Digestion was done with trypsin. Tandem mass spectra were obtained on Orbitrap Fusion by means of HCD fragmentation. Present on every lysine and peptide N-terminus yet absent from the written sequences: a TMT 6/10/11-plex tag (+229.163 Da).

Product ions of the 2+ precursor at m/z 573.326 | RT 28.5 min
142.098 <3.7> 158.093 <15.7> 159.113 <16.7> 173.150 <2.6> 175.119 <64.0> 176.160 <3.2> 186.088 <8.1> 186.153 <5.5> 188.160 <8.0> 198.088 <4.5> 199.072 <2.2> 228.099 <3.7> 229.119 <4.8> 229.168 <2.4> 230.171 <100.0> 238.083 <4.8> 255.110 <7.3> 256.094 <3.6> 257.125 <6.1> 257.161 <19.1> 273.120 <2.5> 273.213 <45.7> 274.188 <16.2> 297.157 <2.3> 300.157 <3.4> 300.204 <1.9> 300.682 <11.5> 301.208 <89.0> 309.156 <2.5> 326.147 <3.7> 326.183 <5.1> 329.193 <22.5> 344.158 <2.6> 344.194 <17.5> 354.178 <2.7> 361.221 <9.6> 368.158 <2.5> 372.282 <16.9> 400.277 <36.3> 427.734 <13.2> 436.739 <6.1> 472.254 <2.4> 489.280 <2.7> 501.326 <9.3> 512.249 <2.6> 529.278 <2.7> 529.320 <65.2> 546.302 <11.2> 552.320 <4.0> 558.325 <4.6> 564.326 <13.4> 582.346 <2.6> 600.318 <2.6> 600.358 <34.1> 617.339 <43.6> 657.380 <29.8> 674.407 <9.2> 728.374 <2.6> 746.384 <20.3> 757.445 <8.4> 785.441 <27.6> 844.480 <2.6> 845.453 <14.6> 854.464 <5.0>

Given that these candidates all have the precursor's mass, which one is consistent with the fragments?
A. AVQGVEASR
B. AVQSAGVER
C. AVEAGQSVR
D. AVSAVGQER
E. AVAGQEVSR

Answer: C, AVEAGQSVR.

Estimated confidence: 99%
Peaks accounted for: 230.171 [cleaved tag]; 301.208 [b1+]; 529.320 [b3+]; 175.119 [y1+]; 273.213 [a1+]; 617.339 [y6+]; 400.277 [b2+]; 600.358 [b4+]; 657.380 [b5+]; 785.441 [b6+]; 746.384 [y7+]; 257.161 [y2-NH3+]; 344.194 [y3-NH3+]; 372.282 [a2+]; 274.188 [y2+]; 158.093 [y1-NH3+]; 845.453 [y8+]; 564.326 [p-H2O++]; 546.302 [y5+]; 361.221 [y3+]; 501.326 [a3+]; 757.445 [a6+]; 186.088 [internal GQ]; 255.110 [internal GQS-H2O]; 257.125 [internal AGQ]; 854.464 [b7-H2O+]; 229.119 [internal VE]; 300.157 [internal VEA]; 529.278 [y5-NH3+]; 489.280 [y4+]; 728.374 [y7-H2O+]; 600.318 [y6-NH3+]; 344.158 [internal AGQS]; 582.346 [b4-H2O+]; 273.120 [internal GQS]; 472.254 [y4-NH3+]